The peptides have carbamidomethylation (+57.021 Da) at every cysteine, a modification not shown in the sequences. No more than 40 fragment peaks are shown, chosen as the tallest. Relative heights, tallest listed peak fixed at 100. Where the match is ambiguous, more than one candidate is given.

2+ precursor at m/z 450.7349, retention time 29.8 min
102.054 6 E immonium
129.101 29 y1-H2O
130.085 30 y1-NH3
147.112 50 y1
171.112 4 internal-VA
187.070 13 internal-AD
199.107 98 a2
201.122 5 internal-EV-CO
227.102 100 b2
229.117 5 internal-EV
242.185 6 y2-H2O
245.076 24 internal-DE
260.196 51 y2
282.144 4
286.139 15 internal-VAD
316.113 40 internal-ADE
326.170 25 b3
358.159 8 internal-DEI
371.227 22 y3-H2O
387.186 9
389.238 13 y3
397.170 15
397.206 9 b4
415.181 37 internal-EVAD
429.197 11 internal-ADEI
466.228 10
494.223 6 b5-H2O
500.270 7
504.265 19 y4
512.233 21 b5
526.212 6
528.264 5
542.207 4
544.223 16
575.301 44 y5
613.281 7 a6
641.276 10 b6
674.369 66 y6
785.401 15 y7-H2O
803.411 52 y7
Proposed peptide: PEVADEIK
Estimated confidence: 99%
Other possibilities: nothing close
Formula: C39H65N9O15; Precursor mass error: -5.3 ppm; Bond coverage: 7 of 7; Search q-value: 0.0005; Measured neutral mass: 899.455 Da; Cleavage: one end was not made by the enzyme

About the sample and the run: Species sampled: Flavobacterium johnsoniae UW101. The study characterises the O-glycoproteome of the gliding Bacteroidota bacterium Flavobacterium johnsoniae, identifying glycosylation sites and the major glycan structure. Cells were fractionated into membrane (cell envelope), soluble and culture fluid fractions. Each fraction was separated by SDS-PAGE into 12 bands and analysed. Recorded for this sample: strain: UW101; material: soluble fraction; extract: SDS-PAGE gel bands, trypsin digest. For digestion, trypsin was used. Source instrument: Orbitrap Fusion Lumos.